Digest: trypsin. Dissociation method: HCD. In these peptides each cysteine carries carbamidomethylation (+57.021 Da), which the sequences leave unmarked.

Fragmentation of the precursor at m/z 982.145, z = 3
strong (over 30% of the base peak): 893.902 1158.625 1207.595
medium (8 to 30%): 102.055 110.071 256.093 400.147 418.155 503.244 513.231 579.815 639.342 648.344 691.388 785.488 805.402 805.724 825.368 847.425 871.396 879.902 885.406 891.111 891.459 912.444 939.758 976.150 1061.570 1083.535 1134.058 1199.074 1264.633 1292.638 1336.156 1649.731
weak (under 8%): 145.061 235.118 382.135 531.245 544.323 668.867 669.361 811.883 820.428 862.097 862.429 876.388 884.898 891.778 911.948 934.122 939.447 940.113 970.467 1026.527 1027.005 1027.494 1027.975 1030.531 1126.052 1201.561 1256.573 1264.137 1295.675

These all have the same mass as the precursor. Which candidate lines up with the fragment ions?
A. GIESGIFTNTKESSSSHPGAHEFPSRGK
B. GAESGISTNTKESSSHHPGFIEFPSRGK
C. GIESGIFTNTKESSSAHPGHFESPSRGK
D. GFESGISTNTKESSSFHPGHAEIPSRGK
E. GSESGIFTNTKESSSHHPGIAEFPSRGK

(E)

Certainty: 0.99
Ion assignments: 544.32: y5, 691.39: y6, 820.43: y7, 891.46: y8, 1061.57: y10, 1158.63: y11, 579.82: y11^2+, 1295.68: y12, 648.34: y12^2+, 847.43: y16^2+, 911.95: y17^2+, 1026.53: y19^2+, 1083.54: y20^2+, 1134.06: y21^2+, 1207.60: y22^2+, 1264.14: y23^2+, 1292.64: y24^2+, 1336.16: y25^2+, 891.11: y25^3+, 934.12: y26^3+, 145.06: b2, 418.16: b5, 531.25: b6, 1649.73: b16, 825.37: b16^2+, 893.90: b17^2+, 1027.49: b20^2+, 639.34: y12-H2O^2+, 1199.07: y22-NH3^2+, 256.09: b3-H2O, 400.15: b5-H2O, 513.23: b6-H2O, 884.90: b17-H2O^2+, 503.24: a6, 976.15: parent-H2O^3+, 235.12: HP internal, 102.06: Imm-E, 110.07: Imm-H, 885.41: b17-H2O^2+ M+1, 912.44: y17^2+ M+1, 1264.63: y23^2+ M+1